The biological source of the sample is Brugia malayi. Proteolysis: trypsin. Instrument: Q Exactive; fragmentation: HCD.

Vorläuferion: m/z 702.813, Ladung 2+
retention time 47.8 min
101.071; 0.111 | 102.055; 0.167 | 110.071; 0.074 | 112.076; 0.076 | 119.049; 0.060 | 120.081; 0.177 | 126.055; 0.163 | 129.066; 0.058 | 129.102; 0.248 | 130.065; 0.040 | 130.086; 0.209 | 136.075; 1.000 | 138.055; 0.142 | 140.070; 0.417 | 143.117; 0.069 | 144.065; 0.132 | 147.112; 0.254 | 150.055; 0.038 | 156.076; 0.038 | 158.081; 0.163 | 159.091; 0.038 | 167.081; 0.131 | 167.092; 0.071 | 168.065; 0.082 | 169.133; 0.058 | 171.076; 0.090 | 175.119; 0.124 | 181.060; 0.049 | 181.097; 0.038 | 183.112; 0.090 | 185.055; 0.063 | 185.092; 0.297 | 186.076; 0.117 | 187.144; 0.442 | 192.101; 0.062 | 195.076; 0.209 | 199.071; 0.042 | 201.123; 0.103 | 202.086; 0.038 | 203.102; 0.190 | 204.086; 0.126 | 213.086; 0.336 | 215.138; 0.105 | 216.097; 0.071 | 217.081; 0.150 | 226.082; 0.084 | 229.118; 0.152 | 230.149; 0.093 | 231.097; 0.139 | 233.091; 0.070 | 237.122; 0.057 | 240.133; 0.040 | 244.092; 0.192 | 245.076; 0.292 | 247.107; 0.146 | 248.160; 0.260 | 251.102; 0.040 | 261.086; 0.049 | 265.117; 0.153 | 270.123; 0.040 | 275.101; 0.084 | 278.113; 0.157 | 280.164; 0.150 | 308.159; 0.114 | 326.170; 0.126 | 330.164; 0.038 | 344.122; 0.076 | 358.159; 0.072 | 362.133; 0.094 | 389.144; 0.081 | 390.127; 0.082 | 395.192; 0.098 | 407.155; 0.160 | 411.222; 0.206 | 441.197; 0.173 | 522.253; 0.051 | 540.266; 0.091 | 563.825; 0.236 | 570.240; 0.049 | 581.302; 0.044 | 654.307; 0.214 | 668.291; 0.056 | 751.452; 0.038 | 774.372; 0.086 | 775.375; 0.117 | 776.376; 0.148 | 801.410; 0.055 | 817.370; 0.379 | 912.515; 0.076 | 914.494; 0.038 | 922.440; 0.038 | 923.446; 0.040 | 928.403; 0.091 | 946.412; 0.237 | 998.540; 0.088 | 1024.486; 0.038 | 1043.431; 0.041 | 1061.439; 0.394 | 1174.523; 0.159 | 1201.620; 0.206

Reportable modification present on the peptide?
Negative.

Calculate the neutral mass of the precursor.
1403.611 Da, obtained as 2 × (m/z − 1.00728).

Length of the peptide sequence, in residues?
It contains 11 residues.

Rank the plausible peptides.
ETLDEYNEYTK
P(correct): 99%
Not ruled out: none found

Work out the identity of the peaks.
102.055 (a1); 129.102 (y1-H2O); 130.086 (y1-NH3); 136.075 (immonium Y); 147.112 (y1); 203.102 (a2); 213.086 (b2-H2O); 230.149 (y2-H2O); 231.097 (b2); 248.160 (y2); 326.170 (b3-H2O); 330.164 (int. TLD); 358.159 (int. LDE); 389.144 (int. EYN-H2O); 407.155 (int. EYN); 411.222 (y3); 441.197 (b4-H2O); 522.253 (y4-H2O); 540.266 (y4); 570.240 (b5-H2O); 654.307 (y5); 817.370 (y6); 928.403 (y7-H2O); 946.412 (y7); 1043.431 (y8-H2O); 1061.439 (y8); 1174.523 (y9)

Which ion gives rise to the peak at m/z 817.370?
The identity of the m/z 817.370 peak is y6: the last 6 residues (YNEYTK), charge 1+.

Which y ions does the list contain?
y1, y2, y3, y4, y5, y6, y7, y8 and y9.